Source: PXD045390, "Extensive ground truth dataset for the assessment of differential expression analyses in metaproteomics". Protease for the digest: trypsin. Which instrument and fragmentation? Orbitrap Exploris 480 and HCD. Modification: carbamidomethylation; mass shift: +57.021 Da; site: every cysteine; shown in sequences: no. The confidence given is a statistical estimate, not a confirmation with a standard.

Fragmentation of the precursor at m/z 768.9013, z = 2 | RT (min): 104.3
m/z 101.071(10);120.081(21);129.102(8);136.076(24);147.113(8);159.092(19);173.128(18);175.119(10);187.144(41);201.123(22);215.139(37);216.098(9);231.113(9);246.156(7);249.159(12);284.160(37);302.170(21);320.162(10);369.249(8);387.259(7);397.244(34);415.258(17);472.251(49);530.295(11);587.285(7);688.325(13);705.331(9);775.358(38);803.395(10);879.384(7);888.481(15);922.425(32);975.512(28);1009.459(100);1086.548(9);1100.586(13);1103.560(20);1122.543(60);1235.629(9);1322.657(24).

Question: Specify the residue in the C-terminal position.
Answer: Arginine, i.e. R.

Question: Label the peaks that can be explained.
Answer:
120.08	immonium F
173.13	internal LS-CO
175.12	y(1)
187.14	a(2)
201.12	internal LS
215.14	b(2)
246.16	y(2)
284.16	b(3)-H2O
302.17	b(3)
387.26	a(4)
397.24	b(4)-H2O
415.26	b(4)
472.25	y(4)
688.33	y(6)
775.36	y(7)
922.43	y(8)
1009.46	y(9)
1122.54	y(10)
1235.63	y(11)
1322.66	y(12)

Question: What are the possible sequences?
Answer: TLSIISFSTDPEAR 0.99

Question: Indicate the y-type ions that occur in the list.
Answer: y1, y2, y4, y6, y7, y8, y9, y10, y11 and y12.

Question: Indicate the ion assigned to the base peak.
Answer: m/z 1009.459 = y(9); the last 9 residues (SFSTDPEAR), charge 1+.

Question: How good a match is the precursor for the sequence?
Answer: Compared with the calculated m/z (768.8988), the error amounts to +3.2 ppm.